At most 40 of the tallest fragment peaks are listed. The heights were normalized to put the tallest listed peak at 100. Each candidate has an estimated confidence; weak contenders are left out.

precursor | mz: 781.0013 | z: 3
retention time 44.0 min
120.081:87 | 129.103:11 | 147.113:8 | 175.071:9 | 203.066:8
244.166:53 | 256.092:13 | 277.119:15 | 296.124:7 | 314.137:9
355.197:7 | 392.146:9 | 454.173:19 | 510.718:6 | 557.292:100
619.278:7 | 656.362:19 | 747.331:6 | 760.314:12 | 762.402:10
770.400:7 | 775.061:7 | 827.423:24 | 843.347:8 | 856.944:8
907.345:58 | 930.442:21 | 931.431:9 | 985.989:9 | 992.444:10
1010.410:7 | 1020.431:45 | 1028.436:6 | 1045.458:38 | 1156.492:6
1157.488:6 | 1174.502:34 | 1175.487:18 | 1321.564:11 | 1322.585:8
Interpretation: DSAQKDDM(+15.99)IFEDCGNVPSEPK 0.99
Modifications: oxidation on M8; Elemental formula: C96H149N25O39S2; Calculated mass: 2339.9886 Da; Protein: Sodium/potassium-transporting ATPase subunit beta-1 (Atp1b1, P14094); Protein positions: 114-134; Measured neutral mass: 2339.982 Da; Order taken from the database: D1-S2, A3-D7, P17-E19
Matched peaks: 120.081: immonium F, 129.103: y(1)-H2O, 147.113: y(1), 175.071: a(2), 203.066: b(2), 244.166: y(2), 256.092: b(3)-H2O, 277.119: internal-FE, 314.137: b(6)-H2O²⁺, 355.197: y(3)-H2O, 392.146: internal-FED, 454.173: b(8)²⁺, 510.718: b(9)²⁺, 557.292: y(5), 656.362: y(6), 760.314: b(7), 770.400: y(7), 827.423: y(8), 843.347: b(8)-CH4SO, 907.345: b(8), 930.442: y(9), 1020.431: b(9), 1028.436: y(10)-NH3, 1045.458: y(10), 1156.492: y(11)-H2O, 1157.488: y(11)-NH3, 1174.502: y(11), 1321.564: y(12)

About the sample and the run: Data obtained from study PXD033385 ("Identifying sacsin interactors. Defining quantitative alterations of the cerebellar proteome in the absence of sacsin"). The study covers Homo sapiens and Mus musculus. Sample conditions: strain: C57BL/6; material: cerebellum; genotype: wild type; extract: whole tissue lysate (8 M urea); method: Orbitrap Exploris 480. Digestion protease: trypsin. Fragment ions were generated by HCD.